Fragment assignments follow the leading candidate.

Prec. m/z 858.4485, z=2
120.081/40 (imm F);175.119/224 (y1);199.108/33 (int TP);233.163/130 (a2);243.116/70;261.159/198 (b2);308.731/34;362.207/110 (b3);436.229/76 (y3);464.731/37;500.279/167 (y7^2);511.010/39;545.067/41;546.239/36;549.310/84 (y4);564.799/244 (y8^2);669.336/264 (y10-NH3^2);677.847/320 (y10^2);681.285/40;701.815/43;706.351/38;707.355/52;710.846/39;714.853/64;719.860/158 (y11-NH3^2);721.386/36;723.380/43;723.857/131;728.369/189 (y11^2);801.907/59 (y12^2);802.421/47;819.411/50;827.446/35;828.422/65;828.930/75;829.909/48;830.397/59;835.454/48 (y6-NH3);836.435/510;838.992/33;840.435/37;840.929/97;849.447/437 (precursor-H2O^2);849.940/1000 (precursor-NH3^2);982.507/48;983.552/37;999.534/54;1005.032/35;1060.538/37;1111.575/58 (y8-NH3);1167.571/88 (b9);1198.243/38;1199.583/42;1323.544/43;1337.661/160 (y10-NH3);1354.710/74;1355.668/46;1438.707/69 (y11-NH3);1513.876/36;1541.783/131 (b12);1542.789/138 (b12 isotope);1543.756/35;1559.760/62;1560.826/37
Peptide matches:
#1 LFTPEEFFRIFNR - 99%
Calculated mass: 1714.8831 Da
Backbone bonds with an ion: 8 of 12

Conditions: Recorded for this sample: run type: standard. Fragmentation type: HCD. The sample consists of synthetic peptides.